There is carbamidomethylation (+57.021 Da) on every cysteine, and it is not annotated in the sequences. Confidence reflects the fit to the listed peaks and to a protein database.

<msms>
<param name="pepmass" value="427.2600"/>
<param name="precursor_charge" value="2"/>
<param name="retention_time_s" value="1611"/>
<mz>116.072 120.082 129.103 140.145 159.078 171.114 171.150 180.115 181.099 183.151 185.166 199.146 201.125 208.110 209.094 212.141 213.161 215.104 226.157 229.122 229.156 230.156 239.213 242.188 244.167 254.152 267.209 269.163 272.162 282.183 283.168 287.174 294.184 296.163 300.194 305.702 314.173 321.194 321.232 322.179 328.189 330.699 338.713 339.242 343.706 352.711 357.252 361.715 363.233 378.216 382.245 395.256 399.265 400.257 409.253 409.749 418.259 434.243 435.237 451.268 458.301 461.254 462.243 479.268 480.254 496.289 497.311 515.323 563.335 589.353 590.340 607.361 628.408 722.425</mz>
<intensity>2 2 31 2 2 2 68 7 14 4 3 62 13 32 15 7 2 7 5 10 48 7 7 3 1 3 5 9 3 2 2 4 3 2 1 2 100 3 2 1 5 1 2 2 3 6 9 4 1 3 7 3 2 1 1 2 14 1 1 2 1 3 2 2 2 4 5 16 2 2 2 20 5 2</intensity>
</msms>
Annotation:
208.110	b_2-H2O+
209.094	b_2-NH3+
229.156	y_2+
254.152	int(IGT-H2O)
269.163	int(GTK-H2O)
272.162	int(IGT)
287.174	int(GTK)
305.702	y_6-H2O++
321.194	b_3-H2O+
322.179	b_3-NH3+
339.242	y_3-H2O+
352.711	b_7-H2O++
357.252	y_3+
361.715	b_7++
363.233	y_7++
378.216	b_4-H2O+
400.257	int(IGTK)
418.259	precursor-H2O++
458.301	y_4+
479.268	b_5-H2O+
480.254	b_5-NH3+
497.311	y_5-H2O+
515.323	y_5+
607.361	b_6-H2O+
628.408	y_6+
722.425	b_7+
Hits:
1. QPIGTKPL	90%
Modified residues: none; Elemental formula: C39H68N10O11; Calculated mass: 852.5069 Da; Protein's organism: Homo sapiens; Precursor neutral mass: 852.505 Da; Stretches of unproven order: none

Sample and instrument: Derived from Homo sapiens. Fragmentation by HCD.